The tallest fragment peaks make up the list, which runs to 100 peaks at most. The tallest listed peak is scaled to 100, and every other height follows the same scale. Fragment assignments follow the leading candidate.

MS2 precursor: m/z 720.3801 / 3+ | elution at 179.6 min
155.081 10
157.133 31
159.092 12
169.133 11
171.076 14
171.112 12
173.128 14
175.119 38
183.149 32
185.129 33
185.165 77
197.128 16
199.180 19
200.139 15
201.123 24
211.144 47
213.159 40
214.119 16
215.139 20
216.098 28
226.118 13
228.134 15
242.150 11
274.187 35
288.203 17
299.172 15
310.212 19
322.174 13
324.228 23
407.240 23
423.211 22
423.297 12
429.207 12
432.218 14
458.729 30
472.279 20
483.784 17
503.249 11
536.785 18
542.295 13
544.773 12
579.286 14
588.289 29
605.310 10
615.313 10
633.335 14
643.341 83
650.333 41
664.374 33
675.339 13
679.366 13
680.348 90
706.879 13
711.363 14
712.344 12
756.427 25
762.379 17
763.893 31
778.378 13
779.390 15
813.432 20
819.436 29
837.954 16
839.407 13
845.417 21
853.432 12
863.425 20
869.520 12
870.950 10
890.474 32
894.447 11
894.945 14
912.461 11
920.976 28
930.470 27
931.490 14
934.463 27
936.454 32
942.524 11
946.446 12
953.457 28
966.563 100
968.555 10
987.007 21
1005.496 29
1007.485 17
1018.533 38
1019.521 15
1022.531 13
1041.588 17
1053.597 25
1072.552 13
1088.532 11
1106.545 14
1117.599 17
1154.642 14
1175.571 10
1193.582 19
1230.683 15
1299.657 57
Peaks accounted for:
175.119 y1+
288.203 y2+
643.341 y5+
322.174 y5++
756.427 y6+
869.520 y7+
966.563 y8+
483.784 y8++
1053.597 y9+
1154.642 y10+
894.945 y16++
615.313 b5+
762.379 b6+
863.425 b7+
432.218 b7++
934.463 b8+
1005.496 b9+
503.249 b9++
1106.545 b10+
1193.582 b11+
845.417 b7-H2O+
423.211 b7-H2O++
458.729 b8-H2O++
1088.532 b10-H2O+
544.773 b10-H2O++
1175.571 b11-H2O+
588.289 b11-H2O++
324.228 internal PLL
679.366 internal PLLPEE
Candidates, best first: {"RLTDEFTAATSPLLPEEIR": "99%"}
Formula: C95H155N25O32
Error: -3.9 ppm
Matched intensity: 31%
Cleavages seen: 13 of 18
Observed mass: 2158.118 Da

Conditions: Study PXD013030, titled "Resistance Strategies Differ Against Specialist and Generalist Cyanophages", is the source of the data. Sample conditions: organism: Synechococcus; treatment: cyanophage infection. The peptides come from proteins digested with trypsin. Instrument: Q Exactive, HCD.